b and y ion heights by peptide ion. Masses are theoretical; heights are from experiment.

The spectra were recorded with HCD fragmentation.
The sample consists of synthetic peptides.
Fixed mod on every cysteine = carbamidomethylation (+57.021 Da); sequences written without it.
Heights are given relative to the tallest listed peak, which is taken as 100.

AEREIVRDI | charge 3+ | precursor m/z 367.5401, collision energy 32
132.102 6 y1
179.098 3 b3^2
201.087 6 b2
243.619 3 b4^2
247.129 5 y2
357.188 22 b3
403.230 41 y3
450.767 40 y7^2
485.259 10 b8^2
486.231 39 b4
502.298 100 y4
515.288 71 y8^2
599.315 13 b5
615.382 16 y5
744.425 10 y6

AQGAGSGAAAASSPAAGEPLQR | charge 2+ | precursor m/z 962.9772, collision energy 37
175.119 45 y1
200.103 34 b2
257.124 40 b3
513.314 100 y4
699.378 13 y6
938.505 84 y9
1025.537 38 y10
1112.569 77 y11
1183.607 54 y12
1254.644 72 y13
1325.681 40 y14
1453.739 30 y16
1540.771 11 y17
1725.851 16 y20

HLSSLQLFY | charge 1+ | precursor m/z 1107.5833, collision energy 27
251.150 31 b2
338.182 11 b3
425.214 12 b4
538.298 28 b5
570.292 3 y4
666.357 76 b6
779.441 100 b7
857.440 3 y7
926.509 85 b8
970.524 3 y8

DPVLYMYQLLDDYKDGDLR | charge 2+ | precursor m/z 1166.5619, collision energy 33
175.119 11 y1
213.087 13 b2
288.203 100 y2
312.155 95 b3
425.239 60 b4
460.251 34 y4
575.278 11 y5
588.303 62 b5
703.373 9 y6
719.343 32 b6
807.394 11 y13^2
866.437 41 y7
882.407 11 b7
954.446 10 y15^2
981.464 33 y8
1010.988 9 y16^2
1096.491 26 y9
1123.549 14 b9
1209.575 26 y10
1322.659 21 y11
1450.717 11 y12
1613.781 11 y13

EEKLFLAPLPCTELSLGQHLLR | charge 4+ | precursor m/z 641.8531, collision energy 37
175.119 41 y1
259.092 13 b2
269.677 9 y4^2
288.203 28 y2
362.217 12 y6^2
401.287 26 y3
418.759 7 y7^2
462.275 11 y8^2
464.761 5 b8^2
500.271 7 b4
508.605 69 y13^3
518.817 10 y9^2
538.346 36 y4
583.338 6 y10^2
633.862 20 y11^2
647.340 11 b5
666.405 20 y5
700.368 19 b12^2
713.877 29 y12^2
723.426 100 y6
760.424 7 b6
762.404 86 y13^2
831.461 38 b7
836.510 37 y7
923.542 95 y8
1036.626 55 y9
1041.598 6 b9
1165.669 27 y10
1266.716 45 y11
1426.747 12 y12
1523.800 9 y13

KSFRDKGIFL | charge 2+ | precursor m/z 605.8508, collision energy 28
132.102 6 y1
279.170 52 y2
410.227 6 b7^2
466.769 36 b8^2
540.303 100 b9^2
541.803 8 y9^2
577.371 6 y5
634.331 10 b5
762.426 11 b6
819.447 8 b7
932.531 56 b8
995.567 6 y8
1082.599 17 y9

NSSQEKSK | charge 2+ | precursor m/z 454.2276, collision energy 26
147.113 11 y1
202.082 47 b2
234.145 20 y2
289.114 3 b3
310.174 2 y5^2
353.690 17 y6^2
362.240 15 y3
397.206 77 y7^2
417.173 3 b4
491.282 17 y4
546.215 7 b5
619.341 26 y5
674.310 1 b6
706.373 100 y6
761.342 7 b7
793.405 31 y7

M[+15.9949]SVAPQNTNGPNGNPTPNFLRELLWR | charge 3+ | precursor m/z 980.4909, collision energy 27
175.119 14 y1
235.075 44 b2
334.143 79 b3
405.180 36 b4
672.383 6 y10^2
771.433 18 y12^2
962.513 19 y16^2
991.024 25 y17^2
1048.045 14 y18^2
1098.569 16 y19^2
1155.591 15 y20^2
1219.620 12 y21^2
1233.595 5 b23^2
1268.146 100 y22^2
1303.665 35 y23^2

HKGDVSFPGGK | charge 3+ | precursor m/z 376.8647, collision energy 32
147.113 16 y1
162.095 1 b3^2
179.608 26 y4^2
204.134 25 y2
219.608 11 b4^2
261.156 49 y3
266.161 11 b2
269.143 1 b5^2
312.659 1 b6^2
323.183 3 b3
358.208 100 y4
386.193 1 b7^2
438.210 16 b4
505.277 9 y5
537.278 5 b5
592.309 6 y6
624.310 12 b6
771.378 1 b7

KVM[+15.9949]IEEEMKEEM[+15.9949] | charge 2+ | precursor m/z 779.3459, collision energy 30
166.053 100 y1
228.171 11 b2
295.096 22 y2
375.206 19 b3
424.138 7 y3
488.290 10 b4
552.233 36 y4
617.333 12 b5
632.302 30 b10^2
683.274 23 y5
696.823 46 b11^2
746.375 17 b6
812.316 14 y6
875.418 27 b7
941.359 17 y7
1006.458 33 b8
1134.553 11 b9
1183.486 17 y9
1263.596 7 b10
1330.521 13 y10

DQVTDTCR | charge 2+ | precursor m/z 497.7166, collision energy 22
175.119 27 y1
244.093 100 b2
343.161 24 b3
436.197 10 y3
551.224 17 y4
652.272 86 y5
751.340 73 y6
820.314 13 b7

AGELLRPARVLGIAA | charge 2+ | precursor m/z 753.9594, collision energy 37
129.066 13 b2
161.092 24 y2
258.108 54 b3
274.176 2 y3
371.193 24 b4
482.788 26 b9^2
484.277 5 b5
512.325 5 y10^2
532.322 3 b10^2
568.867 5 y11^2
588.864 6 b11^2
617.375 15 b12^2
625.409 38 y12^2
640.378 21 b6
673.917 11 b13^2
689.930 2 y13^2
699.451 3 y7
709.436 13 b14^2
718.441 100 y14^2
770.488 2 y8
867.541 69 y9
1023.642 1 y10

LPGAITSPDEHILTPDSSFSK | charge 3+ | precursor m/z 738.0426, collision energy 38
147.113 25 y1
211.144 18 b2
234.145 53 y2
268.166 26 b3
339.203 60 b4
381.213 32 y3
384.182 3 y7^2
452.287 9 b5
468.245 18 y4
553.334 2 b6
555.277 50 y5
559.777 23 b11^2
616.320 9 y11^2
640.366 3 b7
670.304 7 y6
680.841 3 y12^2
767.357 100 y7
786.881 14 y14^2
830.397 8 y15^2
852.446 8 b9
868.405 53 y8
880.921 9 y16^2
937.463 4 y17^2
981.489 62 y9
1001.492 3 y19^2
1094.573 19 y10
1118.548 6 b11
1231.632 11 y11
1572.754 6 y14